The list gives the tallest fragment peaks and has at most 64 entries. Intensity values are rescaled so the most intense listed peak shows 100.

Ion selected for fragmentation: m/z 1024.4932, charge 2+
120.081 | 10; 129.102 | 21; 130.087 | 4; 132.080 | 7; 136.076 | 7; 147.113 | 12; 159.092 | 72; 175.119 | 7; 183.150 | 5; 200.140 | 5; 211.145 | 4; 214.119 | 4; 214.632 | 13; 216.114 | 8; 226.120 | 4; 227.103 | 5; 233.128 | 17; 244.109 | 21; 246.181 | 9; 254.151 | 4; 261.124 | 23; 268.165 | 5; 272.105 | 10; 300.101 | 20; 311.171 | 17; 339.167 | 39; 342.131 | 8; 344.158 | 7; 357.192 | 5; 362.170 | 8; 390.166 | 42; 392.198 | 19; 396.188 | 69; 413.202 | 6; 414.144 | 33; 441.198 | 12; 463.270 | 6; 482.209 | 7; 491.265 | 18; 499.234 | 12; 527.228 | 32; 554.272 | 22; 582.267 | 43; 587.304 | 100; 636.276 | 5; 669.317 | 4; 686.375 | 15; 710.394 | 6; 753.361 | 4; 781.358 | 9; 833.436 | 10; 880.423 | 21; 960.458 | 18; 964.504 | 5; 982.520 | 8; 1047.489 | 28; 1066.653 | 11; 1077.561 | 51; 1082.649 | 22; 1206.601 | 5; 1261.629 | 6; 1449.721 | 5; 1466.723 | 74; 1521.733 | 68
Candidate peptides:
#1 [-17.0265]-QNLGWPYEPFFVPEDVK (99%)
Mods: cyclisation to pyroglutamate on the N-terminus; Elemental formula: C100H134N20O27; Matched intensity: 67%; Species: Brachypodium distachyon; Stretches of unproven order: Q1-L3, P6-Y7, P9-F10, P13-D15
Fragment annotation: y1 = 147.113, y2 = 246.181, y5 = 587.304, y6 = 686.375, y7 = 833.436, y9 = 1077.561, y10 = 1206.601, y12 = 1466.723, b3 = 339.167, b4 = 396.188, b5 = 582.267, y1-H2O = 129.102, y1-NH3 = 130.087, y16-NH3++ = 960.458, a3 = 311.171, a5 = 554.272, internal GW-CO = 216.114, internal EP = 227.103, internal PY-CO = 233.128, internal GW = 244.109, internal PY = 261.124, internal PED = 342.131, internal LGW = 357.192, internal PYE = 390.166, internal PFF = 392.198, internal VPED = 441.198, internal PFFV = 491.265, internal PYEPFF = 781.358, immonium F = 120.081, immonium Y = 136.076, immonium W = 159.092

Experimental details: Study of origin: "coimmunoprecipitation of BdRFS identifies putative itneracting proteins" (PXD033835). The sample is from Brachypodium distachyon. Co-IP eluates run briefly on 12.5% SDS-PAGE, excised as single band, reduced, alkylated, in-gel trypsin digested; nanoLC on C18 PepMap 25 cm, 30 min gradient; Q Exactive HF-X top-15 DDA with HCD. Experimental condition: material: leaf; health: healthy; extract: co-immunoprecipitation eluate, in-gel trypsin digest. Peptides were produced with trypsin as the protease. Charge deconvolution was applied to those fragments whose charge was readable.